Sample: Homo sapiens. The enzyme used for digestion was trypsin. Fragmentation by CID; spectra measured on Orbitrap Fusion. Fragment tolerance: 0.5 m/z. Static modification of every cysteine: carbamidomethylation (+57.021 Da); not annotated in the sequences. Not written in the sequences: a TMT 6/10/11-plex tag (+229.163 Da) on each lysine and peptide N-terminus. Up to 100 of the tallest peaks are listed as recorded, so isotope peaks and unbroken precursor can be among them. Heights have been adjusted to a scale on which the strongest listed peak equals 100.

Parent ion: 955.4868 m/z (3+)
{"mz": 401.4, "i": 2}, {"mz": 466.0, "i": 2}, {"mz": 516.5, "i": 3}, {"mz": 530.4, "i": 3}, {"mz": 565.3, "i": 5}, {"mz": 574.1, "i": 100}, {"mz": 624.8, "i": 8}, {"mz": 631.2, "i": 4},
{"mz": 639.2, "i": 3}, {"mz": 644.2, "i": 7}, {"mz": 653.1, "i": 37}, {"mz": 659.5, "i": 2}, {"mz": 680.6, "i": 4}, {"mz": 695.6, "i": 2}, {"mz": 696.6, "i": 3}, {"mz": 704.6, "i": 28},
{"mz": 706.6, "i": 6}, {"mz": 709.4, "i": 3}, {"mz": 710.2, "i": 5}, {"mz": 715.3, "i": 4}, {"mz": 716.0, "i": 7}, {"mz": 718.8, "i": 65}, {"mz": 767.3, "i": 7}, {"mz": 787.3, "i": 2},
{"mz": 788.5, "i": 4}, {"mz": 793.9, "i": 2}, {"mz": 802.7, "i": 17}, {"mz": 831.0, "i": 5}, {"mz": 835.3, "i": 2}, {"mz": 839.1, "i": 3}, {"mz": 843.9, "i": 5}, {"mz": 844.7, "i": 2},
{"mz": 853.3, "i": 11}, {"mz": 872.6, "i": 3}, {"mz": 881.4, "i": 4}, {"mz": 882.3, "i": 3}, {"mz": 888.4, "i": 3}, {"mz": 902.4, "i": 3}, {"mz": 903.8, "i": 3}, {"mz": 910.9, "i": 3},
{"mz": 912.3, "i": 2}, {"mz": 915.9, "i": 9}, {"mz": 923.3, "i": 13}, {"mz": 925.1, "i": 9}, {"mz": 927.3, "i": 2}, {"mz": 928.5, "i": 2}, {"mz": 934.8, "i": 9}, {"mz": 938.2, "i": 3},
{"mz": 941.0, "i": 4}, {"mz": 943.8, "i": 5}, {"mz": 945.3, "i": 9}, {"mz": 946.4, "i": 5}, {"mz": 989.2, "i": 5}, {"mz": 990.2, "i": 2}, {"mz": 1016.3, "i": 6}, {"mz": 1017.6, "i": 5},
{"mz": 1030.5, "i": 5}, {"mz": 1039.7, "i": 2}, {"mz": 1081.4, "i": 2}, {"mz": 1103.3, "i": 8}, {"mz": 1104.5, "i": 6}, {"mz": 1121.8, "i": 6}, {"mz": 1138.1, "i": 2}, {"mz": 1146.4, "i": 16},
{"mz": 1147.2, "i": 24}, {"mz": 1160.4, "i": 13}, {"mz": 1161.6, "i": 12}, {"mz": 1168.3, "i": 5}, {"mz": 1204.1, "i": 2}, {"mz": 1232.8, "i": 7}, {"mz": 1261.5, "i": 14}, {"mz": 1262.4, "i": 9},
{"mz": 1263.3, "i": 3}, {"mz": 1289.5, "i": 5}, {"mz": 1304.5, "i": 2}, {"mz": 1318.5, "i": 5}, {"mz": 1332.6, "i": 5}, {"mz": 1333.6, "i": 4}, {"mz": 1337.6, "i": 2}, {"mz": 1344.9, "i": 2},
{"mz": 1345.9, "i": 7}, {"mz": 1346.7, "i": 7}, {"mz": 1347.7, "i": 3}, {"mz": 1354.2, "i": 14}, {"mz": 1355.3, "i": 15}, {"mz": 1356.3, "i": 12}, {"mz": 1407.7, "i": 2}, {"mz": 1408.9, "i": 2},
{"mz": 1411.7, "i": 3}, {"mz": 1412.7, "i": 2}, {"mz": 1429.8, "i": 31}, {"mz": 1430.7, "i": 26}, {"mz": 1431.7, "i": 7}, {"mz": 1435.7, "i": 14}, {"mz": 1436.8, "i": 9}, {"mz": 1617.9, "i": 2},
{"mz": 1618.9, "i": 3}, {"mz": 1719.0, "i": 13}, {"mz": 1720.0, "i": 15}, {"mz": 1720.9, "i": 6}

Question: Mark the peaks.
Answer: b(6)^2+ at 574.1, b(7)^2+ at 624.8, y(12)^2+ at 631.2, b(8)^2+ at 653.1, y(14)^2+ at 715.3, b(9)^2+ at 718.8, y(6) at 787.3, b(11)^2+ at 802.7, b(12)^2+ at 853.3, b(13)^2+ at 881.4, y(7) at 888.4, b(4)-H2O at 912.3, b(14)-H2O^2+ at 915.9, b(14)^2+ at 925.1, y(8) at 945.3, y(8) iso1 at 946.4, y(9) at 1016.3, y(10) or b(18)^2+ at 1103.3, b(6) or y(20)^2+ at 1146.4, y(11) at 1160.4, y(21)^2+ at 1204.1, y(12) at 1261.5, y(12) iso1 at 1262.4, b(8) at 1304.5, y(13) at 1332.6, y(13) iso1 at 1333.6, y(14) at 1429.8, y(14) iso1 at 1430.7, b(9) at 1435.7, b(9) iso1 at 1436.8

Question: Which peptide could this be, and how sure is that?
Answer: NNDKTDTGMPATGSAGTQEELLR - 99%

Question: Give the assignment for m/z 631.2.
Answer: m/z 631.2 represents y(12)^2+, namely the last 12 residues (TGSAGTQEELLR), charge 2+.